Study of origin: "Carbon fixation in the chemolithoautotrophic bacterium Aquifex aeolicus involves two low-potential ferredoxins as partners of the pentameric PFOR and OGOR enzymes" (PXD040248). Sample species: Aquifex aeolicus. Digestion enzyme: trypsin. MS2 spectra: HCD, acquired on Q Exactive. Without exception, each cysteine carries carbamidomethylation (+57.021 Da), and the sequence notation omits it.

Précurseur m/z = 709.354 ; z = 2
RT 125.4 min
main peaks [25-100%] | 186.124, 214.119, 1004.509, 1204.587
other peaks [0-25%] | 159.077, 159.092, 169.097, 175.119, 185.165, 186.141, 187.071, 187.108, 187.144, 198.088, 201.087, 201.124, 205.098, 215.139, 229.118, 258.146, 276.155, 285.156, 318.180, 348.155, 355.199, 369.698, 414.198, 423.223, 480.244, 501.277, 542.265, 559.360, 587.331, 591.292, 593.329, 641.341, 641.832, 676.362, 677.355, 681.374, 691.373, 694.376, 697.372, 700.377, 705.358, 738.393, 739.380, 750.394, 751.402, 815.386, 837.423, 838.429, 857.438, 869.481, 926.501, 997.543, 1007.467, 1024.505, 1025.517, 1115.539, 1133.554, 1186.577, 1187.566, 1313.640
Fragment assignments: 186.124 -> a2; 1204.587 -> y10; 214.119 -> b2; 1004.509 -> y8; 1133.554 -> y9; 857.438 -> y7; 480.244 -> y4; 694.376 -> y6; 285.156 -> b3; 676.362 -> y6-H2O; 593.329 -> y5; 201.087 -> internal-AE; 423.223 -> y3; 276.155 -> y2; 187.144 -> internal-TL-CO; 215.139 -> internal-TL; 414.198 -> b4; 258.146 -> y2-H2O; 348.155 -> internal-AEF; 1115.539 -> y9-H2O; 1186.577 -> y10-H2O; 1187.566 -> y10-NH3; 205.098 -> internal-GF; 677.355 -> y6-NH3; 318.180 -> internal-LGF
Top candidate: NVAEFYTLGFEK
Estimated confidence: almost certain
Modifications: none | Molecular formula: C67H96N14O20 | Protein: GTPase Der (der, O67749) | Protein's organism: Aquifex aeolicus | Precursor neutral mass: 1416.693 Da